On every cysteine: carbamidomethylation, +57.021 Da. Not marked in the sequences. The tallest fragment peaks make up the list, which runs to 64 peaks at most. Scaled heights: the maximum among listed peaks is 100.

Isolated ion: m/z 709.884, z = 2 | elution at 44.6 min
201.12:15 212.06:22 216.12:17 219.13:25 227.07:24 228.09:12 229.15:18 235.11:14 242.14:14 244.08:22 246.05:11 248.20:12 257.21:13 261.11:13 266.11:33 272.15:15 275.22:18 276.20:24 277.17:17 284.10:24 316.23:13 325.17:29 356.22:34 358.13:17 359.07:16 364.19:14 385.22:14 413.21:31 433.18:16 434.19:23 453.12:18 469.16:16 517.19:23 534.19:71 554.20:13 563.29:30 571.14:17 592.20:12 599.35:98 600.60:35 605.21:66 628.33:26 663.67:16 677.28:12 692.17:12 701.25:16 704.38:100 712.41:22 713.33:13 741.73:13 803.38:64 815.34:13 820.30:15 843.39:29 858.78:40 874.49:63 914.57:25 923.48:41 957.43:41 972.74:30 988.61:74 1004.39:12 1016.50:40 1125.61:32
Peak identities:
ion	m/z
y5+	599.35
y8+	957.43
y10++	600.60
y7+	843.39
b2+	219.13
b3+	276.20
a4+	434.19
y6+	712.41
y2+	275.22
b2-H2O+	201.12
b7+	820.30
y6+ isotope	713.33
y2-H2O+	257.21
a3+	248.20
Sequences that fit:
#1 FAGWNMIPNIKK (very strong)
Modified residues: none | Formula: C67H103N17O15S | Monoisotopic mass: 1417.7540 Da | Explained intensity: 22% | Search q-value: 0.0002 | Stretches of unproven order: F1-A2, P8-I10

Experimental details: The material is from Bacillus subtilis subsp. subtilis NCIB 3610 = ATCC 6051 = DSM 10. Experimental condition: strain: NCIB 3610; material: pellicle biofilm cells; time: 28 h. Protease used: trypsin. For these spectra the fragmentation method was HCD. Low-resolution MS/MS; allow 0.5 m/z on fragment masses.